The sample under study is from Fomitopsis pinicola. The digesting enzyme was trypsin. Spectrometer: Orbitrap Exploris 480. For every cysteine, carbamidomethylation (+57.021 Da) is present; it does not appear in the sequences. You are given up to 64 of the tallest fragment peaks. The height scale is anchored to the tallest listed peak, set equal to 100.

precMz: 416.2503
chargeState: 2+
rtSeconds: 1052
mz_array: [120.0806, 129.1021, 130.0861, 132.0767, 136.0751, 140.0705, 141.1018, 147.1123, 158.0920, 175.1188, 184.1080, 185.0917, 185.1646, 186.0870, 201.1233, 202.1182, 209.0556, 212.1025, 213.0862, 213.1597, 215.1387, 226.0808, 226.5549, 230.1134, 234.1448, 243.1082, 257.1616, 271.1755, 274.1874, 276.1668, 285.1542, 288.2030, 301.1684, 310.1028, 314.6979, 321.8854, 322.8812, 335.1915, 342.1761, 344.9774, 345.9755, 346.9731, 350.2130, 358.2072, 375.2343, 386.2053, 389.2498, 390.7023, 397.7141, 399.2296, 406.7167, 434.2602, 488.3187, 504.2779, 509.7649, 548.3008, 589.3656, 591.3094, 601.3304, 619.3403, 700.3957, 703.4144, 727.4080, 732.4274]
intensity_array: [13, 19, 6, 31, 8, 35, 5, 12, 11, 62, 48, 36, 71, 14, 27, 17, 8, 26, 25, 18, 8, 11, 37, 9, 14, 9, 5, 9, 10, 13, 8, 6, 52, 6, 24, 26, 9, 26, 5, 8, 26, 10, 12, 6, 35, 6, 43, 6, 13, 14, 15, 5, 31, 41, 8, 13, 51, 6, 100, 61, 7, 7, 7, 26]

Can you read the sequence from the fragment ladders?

Precursor at m/z 416.2503 and 2+, hence neutral mass 830.486 Da.

y series, read from the C-terminus, starting from water plus a proton (19.018):
y1 147.1123: +128.0945 = K
y2 234.1448: +87.0325 = S
y3 335.1915: +101.0467 = T
y4 434.2602: +99.0687 = V
y5 548.3008: +114.0406 = N
y6 619.3403: +71.0395 = A
y7 732.4274: +113.0871 = L/I
How far from the last y ion to MH+? 99.07 = V

Record: peptide VLANVTSK, matched; mass 830.486 Da, calculated. The ladders do not distinguish L from I.

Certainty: near certain
Fragment matches:
y1-H2O	129.1021
y1-NH3	130.0861
y1	147.1123
a2	185.1646
b2	213.1597
y2	234.1448
int ANV	285.1542
y6-H2O^2	301.1684
y3	335.1915
int ANVT	386.2053
y4	434.2602
y5	548.3008
y6-H2O	601.3304
y6	619.3403
y7	732.4274